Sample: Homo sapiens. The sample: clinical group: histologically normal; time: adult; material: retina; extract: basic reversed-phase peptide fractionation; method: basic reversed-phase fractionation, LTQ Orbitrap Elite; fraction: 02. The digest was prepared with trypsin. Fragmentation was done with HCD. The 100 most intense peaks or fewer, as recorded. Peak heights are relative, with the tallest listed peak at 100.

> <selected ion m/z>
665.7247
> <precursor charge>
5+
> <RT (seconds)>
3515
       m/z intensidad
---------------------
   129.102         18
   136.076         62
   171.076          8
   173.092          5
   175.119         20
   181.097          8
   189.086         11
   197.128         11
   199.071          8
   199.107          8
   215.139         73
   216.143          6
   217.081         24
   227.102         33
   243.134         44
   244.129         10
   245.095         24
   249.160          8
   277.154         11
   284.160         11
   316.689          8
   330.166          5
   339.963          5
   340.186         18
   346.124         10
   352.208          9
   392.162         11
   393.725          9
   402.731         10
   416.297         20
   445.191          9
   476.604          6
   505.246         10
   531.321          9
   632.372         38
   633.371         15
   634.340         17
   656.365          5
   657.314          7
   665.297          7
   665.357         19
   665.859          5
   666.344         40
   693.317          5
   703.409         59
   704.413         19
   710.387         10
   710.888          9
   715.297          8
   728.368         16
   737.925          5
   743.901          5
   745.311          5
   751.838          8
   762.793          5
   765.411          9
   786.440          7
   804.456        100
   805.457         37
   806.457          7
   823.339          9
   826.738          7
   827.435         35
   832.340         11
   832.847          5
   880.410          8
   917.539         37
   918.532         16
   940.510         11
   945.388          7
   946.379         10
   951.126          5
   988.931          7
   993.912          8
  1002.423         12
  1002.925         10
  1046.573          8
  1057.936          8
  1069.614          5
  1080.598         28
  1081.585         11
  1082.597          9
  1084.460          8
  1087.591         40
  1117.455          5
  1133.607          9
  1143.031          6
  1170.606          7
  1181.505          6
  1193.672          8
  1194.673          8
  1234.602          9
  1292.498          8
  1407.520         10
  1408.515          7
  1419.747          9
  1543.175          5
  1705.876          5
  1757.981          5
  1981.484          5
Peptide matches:
1. IESEEVYHGTMEEDKQPEIYLTATDLKR - 90%
Modified residues: none
Chemical formula: C144H226N36O52S
Error: +0.1 ppm
Cleavages seen: 10 of 27
Protein: Interphotoreceptor matrix proteoglycan 1 (IMPG1, Q17R60)
Organism: Homo sapiens
Measured neutral mass: 3323.587 Da
Peak assignments: 136.076 -> imm. Y | 173.092 -> int(TA) | 175.119 -> y1 | 189.086 -> int(ES-CO) | 199.071 -> int(ES-H2O) | 199.107 -> int(PE-CO) | 215.139 -> a2 | 216.143 -> a2 13C | 217.081 -> int(ES) | 227.102 -> int(PE) | 243.134 -> b2 | 244.129 -> int(DK) | 249.160 -> int(IY-CO) | 277.154 -> int(IY) | 316.689 -> y5^2 | 330.166 -> b3 | 340.186 -> int(PEI) | 346.124 -> int(ESE) | 352.208 -> y6^2 | 393.725 -> y7-H2O^2 | 402.731 -> y7^2 | 416.297 -> y3 | 445.191 -> int(SEEV) | 531.321 -> y4 | 632.372 -> y5 | 633.371 -> y5 13C | 703.409 -> y6 | 704.413 -> y6 13C | 765.411 -> y13-H2O^2 | 786.440 -> y7-H2O | 804.456 -> y7 | 805.457 -> y7 13C | 806.457 -> y7 13C2 | 917.539 -> y8 | 1057.936 -> b18-NH3^2 | 1080.598 -> y9